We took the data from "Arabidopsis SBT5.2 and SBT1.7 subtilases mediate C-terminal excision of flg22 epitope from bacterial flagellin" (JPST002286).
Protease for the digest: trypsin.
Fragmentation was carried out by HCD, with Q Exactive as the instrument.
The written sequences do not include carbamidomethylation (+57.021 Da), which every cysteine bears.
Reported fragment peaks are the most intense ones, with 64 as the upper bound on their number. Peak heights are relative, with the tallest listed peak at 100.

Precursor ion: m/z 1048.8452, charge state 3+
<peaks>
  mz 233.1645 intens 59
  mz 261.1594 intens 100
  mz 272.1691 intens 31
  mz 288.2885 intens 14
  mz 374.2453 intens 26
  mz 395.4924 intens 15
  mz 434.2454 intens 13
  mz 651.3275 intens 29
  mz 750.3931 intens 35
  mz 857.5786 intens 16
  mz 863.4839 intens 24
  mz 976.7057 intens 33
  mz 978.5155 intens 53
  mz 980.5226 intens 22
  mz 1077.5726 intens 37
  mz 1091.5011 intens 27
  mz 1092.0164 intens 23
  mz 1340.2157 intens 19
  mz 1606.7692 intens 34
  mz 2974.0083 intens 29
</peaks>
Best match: FLIFASDGLWEQMSNQEAVDIVQNHPR (0.90)
Mods: none
Elemental formula: C140H210N38O43S
Calculated monoisotopic mass: 3143.5135 Da
Matched intensity: 67%
Measured neutral mass: 3143.514 Da
Order not shown by the fragments: F1-L2, F4-M13, S14-A18, Q23-H25, P26-R27
Explained peaks:
<peaks>
  mz 233.1645 intens 59 [a2+]
  mz 261.1594 intens 100 [b2+]
  mz 272.1691 intens 31 [y2+]
  mz 288.2885 intens 14 [?]
  mz 374.2453 intens 26 [b3+]
  mz 395.4924 intens 15 [?]
  mz 434.2454 intens 13 [?]
  mz 651.3275 intens 29 [y5+]
  mz 750.3931 intens 35 [y6+]
  mz 857.5786 intens 16 [?]
  mz 863.4839 intens 24 [y7+]
  mz 976.7057 intens 33 [?]
  mz 978.5155 intens 53 [y8+]
  mz 980.5226 intens 22 [?]
  mz 1077.5726 intens 37 [y9+]
  mz 1091.5011 intens 27 [?]
  mz 1092.0164 intens 23 [?]
  mz 1340.2157 intens 19 [?]
  mz 1606.7692 intens 34 [y14+]
  mz 2974.0083 intens 29 [?]
</peaks>